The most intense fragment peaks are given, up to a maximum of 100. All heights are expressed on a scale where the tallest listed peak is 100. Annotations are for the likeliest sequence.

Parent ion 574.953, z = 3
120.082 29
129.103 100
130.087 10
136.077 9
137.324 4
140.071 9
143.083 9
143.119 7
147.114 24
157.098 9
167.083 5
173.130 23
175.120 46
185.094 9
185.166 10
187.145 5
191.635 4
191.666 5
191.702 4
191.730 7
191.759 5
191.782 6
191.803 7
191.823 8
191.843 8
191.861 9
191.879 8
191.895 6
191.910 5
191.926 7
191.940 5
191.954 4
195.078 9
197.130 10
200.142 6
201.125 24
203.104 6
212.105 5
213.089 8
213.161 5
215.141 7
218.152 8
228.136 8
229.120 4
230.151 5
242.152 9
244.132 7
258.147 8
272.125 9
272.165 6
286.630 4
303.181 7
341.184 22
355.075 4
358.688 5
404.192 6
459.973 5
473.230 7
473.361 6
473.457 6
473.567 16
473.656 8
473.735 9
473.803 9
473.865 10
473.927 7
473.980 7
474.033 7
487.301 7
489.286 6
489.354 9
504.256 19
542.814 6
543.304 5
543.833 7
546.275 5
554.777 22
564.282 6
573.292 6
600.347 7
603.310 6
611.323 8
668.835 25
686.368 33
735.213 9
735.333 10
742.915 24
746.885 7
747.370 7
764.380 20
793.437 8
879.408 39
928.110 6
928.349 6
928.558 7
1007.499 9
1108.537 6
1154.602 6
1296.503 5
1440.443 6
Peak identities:
175.120	y1
303.181	y2
487.301	y4
764.380	y6
879.408	y7
1007.499	y8
504.256	y8++
1108.537	y9
554.777	y9++
611.323	y10++
668.835	y11++
746.885	y13++
213.089	b2-H2O
203.104	a2
258.147	int TGV
272.125	int GVD
Proposed sequence: ETGVDLTKDNM[Dioxidation]ALQR
Assignment confidence: 90%
Modifications: dioxidation on M11 | Intensity explained: 23% | Cleavages seen: 10 of 14 | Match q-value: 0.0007 | From protein: Stress-70 protein, mitochondrial (HSPA9, P38646) | Location: 293-307 | Species: Homo sapiens | Neutral mass: 1721.837 Da | Residues the ladder does not order: E1-T2, G3-V4, N10-M11, A12-L13

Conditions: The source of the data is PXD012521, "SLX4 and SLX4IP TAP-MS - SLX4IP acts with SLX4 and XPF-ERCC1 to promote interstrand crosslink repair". The sample under study is from Homo sapiens. Conditions of this sample: strain: HEK293T; material: cells; treatment: untreated; extract: tandem affinity purification (streptavidin and S-protein beads). The digesting enzyme was trypsin. The instrument was Q Exactive, and the fragmentation method was HCD.